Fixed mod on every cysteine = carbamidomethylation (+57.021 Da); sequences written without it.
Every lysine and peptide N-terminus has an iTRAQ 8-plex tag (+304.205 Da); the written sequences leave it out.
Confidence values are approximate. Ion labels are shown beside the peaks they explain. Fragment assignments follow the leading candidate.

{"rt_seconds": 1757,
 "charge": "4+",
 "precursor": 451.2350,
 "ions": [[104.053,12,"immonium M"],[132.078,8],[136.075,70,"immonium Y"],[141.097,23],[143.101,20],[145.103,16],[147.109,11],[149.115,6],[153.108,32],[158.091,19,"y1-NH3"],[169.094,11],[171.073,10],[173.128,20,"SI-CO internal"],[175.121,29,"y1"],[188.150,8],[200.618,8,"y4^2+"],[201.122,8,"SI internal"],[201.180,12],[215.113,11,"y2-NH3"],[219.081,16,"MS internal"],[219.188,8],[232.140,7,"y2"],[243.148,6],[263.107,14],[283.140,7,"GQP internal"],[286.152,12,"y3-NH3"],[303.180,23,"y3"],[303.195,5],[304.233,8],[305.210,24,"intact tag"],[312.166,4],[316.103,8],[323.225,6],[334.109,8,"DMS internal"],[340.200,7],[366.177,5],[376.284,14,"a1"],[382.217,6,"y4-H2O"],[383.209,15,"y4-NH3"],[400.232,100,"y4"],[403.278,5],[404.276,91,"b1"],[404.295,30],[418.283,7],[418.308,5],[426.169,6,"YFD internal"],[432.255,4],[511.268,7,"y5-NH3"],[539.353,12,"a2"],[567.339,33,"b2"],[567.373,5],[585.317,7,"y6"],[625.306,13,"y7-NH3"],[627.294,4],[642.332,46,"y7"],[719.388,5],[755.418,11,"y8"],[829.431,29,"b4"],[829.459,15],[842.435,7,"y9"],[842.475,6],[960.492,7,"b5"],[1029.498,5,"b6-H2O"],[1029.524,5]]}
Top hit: VYFDMSIGGQPAGR
Confidence in the match: 0.99
Modified residues: only the fixed ones | Chemical formula: C73[13C]7H124N21[15N]O23S | Intensity explained: 68% | Bond coverage: 11 of 13 | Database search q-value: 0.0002 | Order not shown by the fragments: F3-D4, G9-Q10

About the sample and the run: The analysed material came from Arachis hypogaea. Conditions of this sample: run type: fraction series; material: shell; extract: high-pH reversed-phase peptide fraction; itraq channels: mixed treatment conditions. The protease used was trypsin. Instrument for these spectra: TripleTOF 5600.